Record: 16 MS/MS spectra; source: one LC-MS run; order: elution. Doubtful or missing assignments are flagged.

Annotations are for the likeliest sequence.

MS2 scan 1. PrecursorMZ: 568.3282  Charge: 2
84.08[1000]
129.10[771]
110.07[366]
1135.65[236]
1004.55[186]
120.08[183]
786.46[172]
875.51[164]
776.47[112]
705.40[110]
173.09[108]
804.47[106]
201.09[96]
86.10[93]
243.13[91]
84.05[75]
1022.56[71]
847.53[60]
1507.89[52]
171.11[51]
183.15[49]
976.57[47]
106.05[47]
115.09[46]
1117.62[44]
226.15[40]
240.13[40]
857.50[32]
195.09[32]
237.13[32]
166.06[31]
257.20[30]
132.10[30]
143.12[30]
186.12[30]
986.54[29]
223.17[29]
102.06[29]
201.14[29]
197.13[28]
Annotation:
- 84.05: immonium E-H2O
- 84.08: immonium K-NH3
- 86.10: immonium L/I
- 102.06: immonium E
- 132.10: y1
- 243.13: y2-H2O
- 705.40: b5
- 776.47: a6
- 786.46: b6-H2O
- 804.47: b6
- 857.50: b7-H2O
- 875.51: b7
- 986.54: b8-H2O
- 1004.55: b8
- 1135.65: precursor
What it could be:
1) RYKEKVAEL (high)

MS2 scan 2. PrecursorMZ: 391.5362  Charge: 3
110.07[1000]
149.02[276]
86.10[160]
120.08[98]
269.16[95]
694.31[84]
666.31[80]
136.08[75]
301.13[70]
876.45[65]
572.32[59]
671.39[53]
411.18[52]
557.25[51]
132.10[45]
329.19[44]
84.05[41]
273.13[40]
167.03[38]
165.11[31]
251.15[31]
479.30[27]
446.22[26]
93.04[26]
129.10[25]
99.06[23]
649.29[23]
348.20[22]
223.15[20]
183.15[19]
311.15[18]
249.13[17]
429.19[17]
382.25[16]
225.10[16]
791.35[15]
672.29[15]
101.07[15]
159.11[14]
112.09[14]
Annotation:
- 84.05: immonium Q-NH3
- 86.10: immonium L/I
- 101.07: immonium Q
- 110.07: immonium H
- 132.10: y1
- 136.08: immonium Y
- 251.15: y2-H2O
- 269.16: y2
- 273.13: a2
- 301.13: b2
- 348.20: int HPL
- 382.25: y3
- 411.18: b3-H2O
- 429.19: b3
- 479.30: y4
- 557.25: b4
- 666.31: a5
- 694.31: b5
- 791.35: b6
What it could be:
1) HYQQHPLHL (high)

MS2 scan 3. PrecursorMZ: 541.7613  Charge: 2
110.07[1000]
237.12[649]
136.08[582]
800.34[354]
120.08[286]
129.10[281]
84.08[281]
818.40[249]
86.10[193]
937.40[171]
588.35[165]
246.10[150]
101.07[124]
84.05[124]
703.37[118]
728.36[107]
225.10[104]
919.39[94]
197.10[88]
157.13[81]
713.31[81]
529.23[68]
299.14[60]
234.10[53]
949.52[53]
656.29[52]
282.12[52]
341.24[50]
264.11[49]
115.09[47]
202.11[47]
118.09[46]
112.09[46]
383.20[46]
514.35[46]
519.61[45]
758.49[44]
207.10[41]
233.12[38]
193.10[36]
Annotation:
- 86.10: immonium L/I
- 112.09: immonium R-NH3
- 136.08: immonium Y
- 237.12: a2
- 588.35: y6
- 703.37: y7
- 818.40: y8
What it could be:
1) TYDDGAATRL (fairly high)

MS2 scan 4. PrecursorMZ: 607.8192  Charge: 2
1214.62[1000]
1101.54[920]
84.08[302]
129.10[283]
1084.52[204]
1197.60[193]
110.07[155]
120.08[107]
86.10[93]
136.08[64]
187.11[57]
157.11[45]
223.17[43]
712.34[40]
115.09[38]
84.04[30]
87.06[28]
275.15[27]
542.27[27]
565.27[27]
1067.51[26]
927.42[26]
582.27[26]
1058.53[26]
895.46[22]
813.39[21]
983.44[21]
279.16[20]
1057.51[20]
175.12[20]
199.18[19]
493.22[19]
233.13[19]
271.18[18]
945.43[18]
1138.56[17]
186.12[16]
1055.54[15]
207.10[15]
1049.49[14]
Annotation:
- 86.10: immonium L/I
- 87.06: immonium N
- 120.08: immonium F
- 136.08: immonium Y
- 271.18: y2-NH3
- 542.27: b9++
- 565.27: b5
- 712.34: b6
- 813.39: b7
- 895.46: y8
- 927.42: b8
- 1058.53: y9
- 1214.62: precursor
What it could be:
1) RYSSAFTNRI (fairly high)

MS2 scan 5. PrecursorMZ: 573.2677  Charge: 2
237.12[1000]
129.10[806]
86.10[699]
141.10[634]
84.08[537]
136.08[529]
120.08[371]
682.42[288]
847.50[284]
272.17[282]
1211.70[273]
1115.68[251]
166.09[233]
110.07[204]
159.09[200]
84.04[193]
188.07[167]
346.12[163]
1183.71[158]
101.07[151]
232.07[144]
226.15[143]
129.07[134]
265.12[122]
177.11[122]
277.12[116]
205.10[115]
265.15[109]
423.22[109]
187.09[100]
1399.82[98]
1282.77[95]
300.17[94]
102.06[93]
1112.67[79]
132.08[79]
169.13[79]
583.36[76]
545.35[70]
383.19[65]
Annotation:
- 84.04: immonium E-H2O
- 84.08: immonium K-NH3
- 86.10: immonium L/I
- 101.07: immonium Q
- 102.06: immonium E
- 120.08: immonium F
- 136.08: immonium Y
- 166.09: y1
- 237.12: a2
- 265.12: b2
- 277.12: y2-H2O
- 346.12: int CQN
- 423.22: y3
What it could be:
1) TYCQNIKEF (fairly high)

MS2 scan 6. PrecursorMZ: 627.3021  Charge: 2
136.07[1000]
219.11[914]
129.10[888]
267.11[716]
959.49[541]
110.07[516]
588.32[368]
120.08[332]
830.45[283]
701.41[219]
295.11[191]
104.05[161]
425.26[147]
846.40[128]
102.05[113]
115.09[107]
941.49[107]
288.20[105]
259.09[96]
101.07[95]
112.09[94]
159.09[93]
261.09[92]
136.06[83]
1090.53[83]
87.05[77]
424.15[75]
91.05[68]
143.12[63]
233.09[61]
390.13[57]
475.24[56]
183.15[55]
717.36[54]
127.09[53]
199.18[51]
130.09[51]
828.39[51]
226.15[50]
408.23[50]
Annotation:
- 102.05: immonium E
- 104.05: immonium M
- 110.07: immonium H
- 112.09: immonium R-NH3
- 136.07: immonium Y
- 233.09: int ME-CO
- 259.09: int EE
- 261.09: int ME
- 267.11: a2
- 288.20: y2
- 295.11: b2
- 390.13: int MEE
- 408.23: y3-NH3
- 424.15: b3
- 425.26: y3
- 588.32: y4
- 701.41: y5
- 830.45: y6
- 941.49: y7-H2O
- 959.49: y7
- 1090.53: y8
What it could be:
1) YMEEIYHRI (high)

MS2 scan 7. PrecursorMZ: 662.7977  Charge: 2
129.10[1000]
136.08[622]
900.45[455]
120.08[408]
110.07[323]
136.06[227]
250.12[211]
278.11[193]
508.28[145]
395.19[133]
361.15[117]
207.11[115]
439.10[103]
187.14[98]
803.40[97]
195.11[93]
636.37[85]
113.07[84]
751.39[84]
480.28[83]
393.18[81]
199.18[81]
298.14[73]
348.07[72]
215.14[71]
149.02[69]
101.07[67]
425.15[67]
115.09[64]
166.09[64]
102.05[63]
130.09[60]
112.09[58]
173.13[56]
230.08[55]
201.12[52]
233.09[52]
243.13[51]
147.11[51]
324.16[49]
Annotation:
- 102.05: immonium E
- 136.08: immonium Y
- 250.12: a2
- 278.11: b2
- 298.14: int PEA
- 324.16: int PPE
- 361.15: b3-CH4SO
- 393.18: y3
- 395.19: int PPEA
- 425.15: b3
- 508.28: int PPEAI
- 636.37: int PPEAIK
- 803.40: y7
- 900.45: y8
What it could be:
1) NYM[Oxidation]PPEAIKDM (fairly high)

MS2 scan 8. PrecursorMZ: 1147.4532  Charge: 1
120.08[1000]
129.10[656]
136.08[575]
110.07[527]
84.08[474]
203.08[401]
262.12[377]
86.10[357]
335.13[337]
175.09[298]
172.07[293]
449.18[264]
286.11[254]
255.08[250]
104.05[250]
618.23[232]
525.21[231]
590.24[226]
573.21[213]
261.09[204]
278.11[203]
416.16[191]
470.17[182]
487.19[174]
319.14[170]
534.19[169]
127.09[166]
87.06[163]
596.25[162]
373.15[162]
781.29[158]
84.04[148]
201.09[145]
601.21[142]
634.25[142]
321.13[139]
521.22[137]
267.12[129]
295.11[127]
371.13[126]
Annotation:
- 84.04: immonium E-H2O
- 87.06: immonium N
- 104.05: immonium M
- 120.08: immonium F
- 136.08: immonium Y
- 175.09: a2
- 201.09: y2-H2O
- 203.08: b2
- 286.11: int NGN
- 319.14: int FNG
- 335.13: int GNY
- 449.18: int NGNY
- 521.22: b5
- 618.23: b6-NH3
- 781.29: b7-NH3
What it could be:
1) AMFNGNYMEA (low)

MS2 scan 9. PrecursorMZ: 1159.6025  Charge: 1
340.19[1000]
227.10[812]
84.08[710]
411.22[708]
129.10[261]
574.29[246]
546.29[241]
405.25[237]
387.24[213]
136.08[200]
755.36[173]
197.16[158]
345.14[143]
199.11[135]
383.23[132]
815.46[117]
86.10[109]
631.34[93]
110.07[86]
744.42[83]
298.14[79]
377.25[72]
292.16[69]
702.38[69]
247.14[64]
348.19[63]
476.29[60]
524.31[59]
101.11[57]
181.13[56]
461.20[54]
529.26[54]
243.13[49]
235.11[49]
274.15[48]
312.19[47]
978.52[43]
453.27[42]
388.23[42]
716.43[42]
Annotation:
- 84.08: immonium K-NH3
- 86.10: immonium L/I
- 101.11: a1
- 136.08: immonium Y
- 292.16: b2
- 340.19: int IPE
- 345.14: y2
- 348.19: int LAY
- 377.25: a3
- 405.25: b3
- 411.22: int PELA
- 453.27: int IPEL
- 529.26: y4
- 574.29: int PELAY
- 631.34: b5
- 716.43: a6
- 744.42: b6
- 755.36: y6
- 815.46: b7
- 978.52: b8
What it could be:
1) KYIPELAYY (high)

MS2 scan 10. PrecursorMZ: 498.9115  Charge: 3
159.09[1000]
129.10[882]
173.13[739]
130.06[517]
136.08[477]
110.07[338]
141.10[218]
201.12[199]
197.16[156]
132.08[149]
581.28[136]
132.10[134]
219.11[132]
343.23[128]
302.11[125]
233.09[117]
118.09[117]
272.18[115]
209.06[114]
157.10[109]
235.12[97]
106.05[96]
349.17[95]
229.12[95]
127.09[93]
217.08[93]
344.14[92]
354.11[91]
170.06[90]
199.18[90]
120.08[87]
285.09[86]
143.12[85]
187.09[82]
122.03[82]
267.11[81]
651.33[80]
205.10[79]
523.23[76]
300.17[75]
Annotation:
- 122.03: y1
- 159.09: immonium W
- 209.06: y2
- 523.23: y4
- 651.33: y5
What it could be:
1) KLWDWDKKWSC (fairly high)

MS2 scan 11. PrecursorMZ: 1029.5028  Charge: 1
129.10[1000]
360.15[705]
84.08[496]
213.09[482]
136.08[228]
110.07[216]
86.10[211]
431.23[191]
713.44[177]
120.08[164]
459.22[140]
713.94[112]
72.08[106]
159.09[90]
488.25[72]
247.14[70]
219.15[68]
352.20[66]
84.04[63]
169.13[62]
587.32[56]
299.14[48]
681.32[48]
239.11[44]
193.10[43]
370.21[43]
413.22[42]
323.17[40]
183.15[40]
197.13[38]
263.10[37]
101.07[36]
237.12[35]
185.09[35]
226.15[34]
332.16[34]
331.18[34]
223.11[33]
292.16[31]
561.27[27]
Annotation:
- 72.08: immonium V
- 84.08: immonium K-NH3
- 120.08: immonium F
- 136.08: immonium Y
- 193.10: a2
- 223.11: y2
- 561.27: b5
- 681.32: y6
What it could be:
1) GYKPDFVGF (fairly high)

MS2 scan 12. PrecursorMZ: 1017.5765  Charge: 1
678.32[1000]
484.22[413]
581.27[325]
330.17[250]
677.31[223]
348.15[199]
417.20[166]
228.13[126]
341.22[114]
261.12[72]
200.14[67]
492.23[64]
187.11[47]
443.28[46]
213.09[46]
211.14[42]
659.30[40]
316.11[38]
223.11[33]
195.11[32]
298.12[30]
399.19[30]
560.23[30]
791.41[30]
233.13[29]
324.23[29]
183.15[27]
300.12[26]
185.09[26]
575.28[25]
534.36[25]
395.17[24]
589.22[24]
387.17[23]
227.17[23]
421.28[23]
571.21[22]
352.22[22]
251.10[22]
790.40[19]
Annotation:
- 183.15: int LP-CO
- 187.11: y2
- 195.11: int PP
- 211.14: int LP
- 227.17: b2
- 298.12: int PPC
- 324.23: int LLP
- 387.17: y4
- 395.17: int PPPC
- 421.28: int LLPP
- 484.22: y5
- 492.23: int PPPPC
- 534.36: b5
- 581.27: y6
- 678.32: y7
- 791.41: y8
What it could be:
1) LLLPPPPCPA (high)

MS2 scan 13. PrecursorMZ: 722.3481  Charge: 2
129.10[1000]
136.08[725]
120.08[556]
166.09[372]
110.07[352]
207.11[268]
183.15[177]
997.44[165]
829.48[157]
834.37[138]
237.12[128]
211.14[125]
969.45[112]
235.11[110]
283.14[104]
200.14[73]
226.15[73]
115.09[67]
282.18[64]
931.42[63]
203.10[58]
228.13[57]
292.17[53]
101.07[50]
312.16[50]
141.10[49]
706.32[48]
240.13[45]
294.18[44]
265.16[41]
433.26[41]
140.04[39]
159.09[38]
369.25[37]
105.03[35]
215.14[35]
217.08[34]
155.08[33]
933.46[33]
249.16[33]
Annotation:
- 101.07: immonium Q
- 110.07: immonium H
- 120.08: immonium F
- 136.08: immonium Y
- 166.09: y1
- 183.15: int PL-CO
- 211.14: int PL
- 237.12: y2
- 282.18: int PLA
- 706.32: b5
- 834.37: b6
- 969.45: a7
- 997.44: b7
What it could be:
1) YYLHEQYPLAF (high)

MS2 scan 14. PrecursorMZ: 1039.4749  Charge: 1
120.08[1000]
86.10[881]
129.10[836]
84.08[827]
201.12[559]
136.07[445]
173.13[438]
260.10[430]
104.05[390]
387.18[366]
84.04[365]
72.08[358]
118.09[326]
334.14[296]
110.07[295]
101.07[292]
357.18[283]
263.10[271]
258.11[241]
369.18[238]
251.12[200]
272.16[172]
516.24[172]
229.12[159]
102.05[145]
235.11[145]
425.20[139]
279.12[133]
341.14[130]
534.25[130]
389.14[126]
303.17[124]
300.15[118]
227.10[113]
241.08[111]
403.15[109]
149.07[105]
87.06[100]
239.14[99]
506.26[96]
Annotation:
- 72.08: immonium V
- 84.04: immonium E-H2O
- 86.10: immonium L/I
- 101.07: immonium Q
- 102.05: immonium E
- 104.05: immonium M
- 118.09: y1
- 120.08: immonium F
- 173.13: a2
- 201.12: b2
- 229.12: y2-H2O
- 235.11: int DF-CO
- 251.12: int FM-CO
- 258.11: int QE
- 260.10: int MQ
- 263.10: int DF
- 272.16: b3
- 279.12: int FM
- 300.15: int LAD
- 334.14: int ADF
- 357.18: y3-H2O
- 369.18: b4-H2O
- 387.18: b4
- 506.26: a5
- 516.24: b5-H2O
- 534.25: b5
What it could be:
1) SLADFMQEV (high)

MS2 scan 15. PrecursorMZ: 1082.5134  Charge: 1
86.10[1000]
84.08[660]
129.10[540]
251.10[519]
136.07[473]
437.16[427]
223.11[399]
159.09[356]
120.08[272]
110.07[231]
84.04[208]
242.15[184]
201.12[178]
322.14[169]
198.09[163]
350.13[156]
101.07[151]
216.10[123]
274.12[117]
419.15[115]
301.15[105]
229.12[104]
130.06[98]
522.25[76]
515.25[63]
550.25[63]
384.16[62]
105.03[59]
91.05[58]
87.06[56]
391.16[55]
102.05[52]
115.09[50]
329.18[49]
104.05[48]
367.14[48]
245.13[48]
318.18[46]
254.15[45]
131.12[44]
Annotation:
- 84.04: immonium Q-NH3
- 86.10: immonium L/I
- 101.07: immonium Q
- 136.07: immonium Y
- 159.09: immonium W
- 198.09: int QS-H2O
- 201.12: int DI-CO
- 216.10: int QS
- 223.11: a2
- 229.12: int DI
- 242.15: int IQ
- 251.10: b2
- 274.12: int SW
- 318.18: y2
- 322.14: b3
- 329.18: int IQS
- 350.13: int YAD
- 419.15: b4-H2O
- 437.16: b4
- 522.25: a5
- 550.25: b5
What it could be:
1) SYADIQSWL (high)

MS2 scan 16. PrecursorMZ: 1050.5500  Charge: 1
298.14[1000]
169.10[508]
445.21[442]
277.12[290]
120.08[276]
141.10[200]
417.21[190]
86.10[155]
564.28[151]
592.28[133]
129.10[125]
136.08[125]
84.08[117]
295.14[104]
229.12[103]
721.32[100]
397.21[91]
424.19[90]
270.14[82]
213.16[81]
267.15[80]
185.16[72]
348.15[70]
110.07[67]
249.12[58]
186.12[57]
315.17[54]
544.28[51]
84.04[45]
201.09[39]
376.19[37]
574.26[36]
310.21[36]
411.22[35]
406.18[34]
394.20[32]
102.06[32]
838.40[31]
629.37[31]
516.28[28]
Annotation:
- 84.04: immonium E-H2O
- 86.10: immonium L/I
- 102.06: immonium E
- 120.08: immonium F
- 185.16: a2
- 213.16: b2
- 229.12: y2-H2O
- 310.21: b3
- 376.19: y3-H2O
- 394.20: y3
- 838.40: y7
What it could be:
1) VLPAEFFEV (fairly high)

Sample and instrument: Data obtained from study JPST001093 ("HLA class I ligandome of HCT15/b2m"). The material is from Homo sapiens. Immunopeptidomics study profiling the HLA class I ligandome (peptides presented by HLA class I) of the colorectal cancer cell line HCT15 carrying beta-2-microglobulin (HCT15/b2m). HLA class I complexes were immunoprecipitated with the W6/32 antibody and the eluted peptides analysed by LC-MS/MS; a single run is deposited. The spectra come from peptides that were not subjected to protease digestion. These spectra were measured on Q Exactive.